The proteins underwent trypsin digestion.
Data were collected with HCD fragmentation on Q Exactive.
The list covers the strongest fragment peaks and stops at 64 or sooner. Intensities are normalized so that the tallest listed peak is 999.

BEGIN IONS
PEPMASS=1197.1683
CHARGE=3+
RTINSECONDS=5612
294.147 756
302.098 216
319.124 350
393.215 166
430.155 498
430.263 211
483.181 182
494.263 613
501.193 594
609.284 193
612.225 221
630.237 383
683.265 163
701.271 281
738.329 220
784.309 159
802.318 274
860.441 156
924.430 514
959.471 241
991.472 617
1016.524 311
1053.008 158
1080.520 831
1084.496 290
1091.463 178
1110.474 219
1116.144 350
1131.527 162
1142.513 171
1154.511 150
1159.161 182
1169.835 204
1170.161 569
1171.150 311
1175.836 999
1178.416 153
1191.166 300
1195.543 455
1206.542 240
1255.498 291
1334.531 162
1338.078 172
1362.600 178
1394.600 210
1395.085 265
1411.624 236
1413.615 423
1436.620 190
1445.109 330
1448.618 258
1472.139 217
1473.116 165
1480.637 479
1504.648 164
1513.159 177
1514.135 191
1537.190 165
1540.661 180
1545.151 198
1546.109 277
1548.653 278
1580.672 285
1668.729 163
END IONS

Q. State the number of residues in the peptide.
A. 33 residues long.

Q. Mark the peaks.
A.
1175.84	parent-CH4SO+++
1080.52	y10
294.15	y2
991.47	y18++
494.26	y4
501.19	b5
924.43	y8
430.16	b4
1480.64	y27++
1195.54	y11
630.24	b6
1445.11	y26++
1016.52	y10-CH4SO
1191.17	parent-H2O+++
1255.50	b23++
1084.50	y20++
1580.67	y29++
701.27	b7
802.32	b8
959.47	y18-CH4SO++
1206.54	y22++
1411.62	y13
612.23	b6-H2O
738.33	y6
302.10	b3
430.26	y4-CH4SO
1394.60	y25++
1545.15	y28++
609.28	y5
483.18	b5-H2O
1513.16	y28-CH4SO++
393.22	y3
1668.73	y15
683.27	b7-H2O
784.31	b8-H2O
1178.42	b11

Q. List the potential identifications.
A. DEGQAEATNM(+15.99)DEDADGKKEQTDDGVSVEDTVM(+15.99)K (high, 99%)

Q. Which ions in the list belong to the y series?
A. y2, y3, y4, y5, y6, y8, y10, y11, y13, y15, y18, y20, y22, y25, y26, y27, y28 and y29.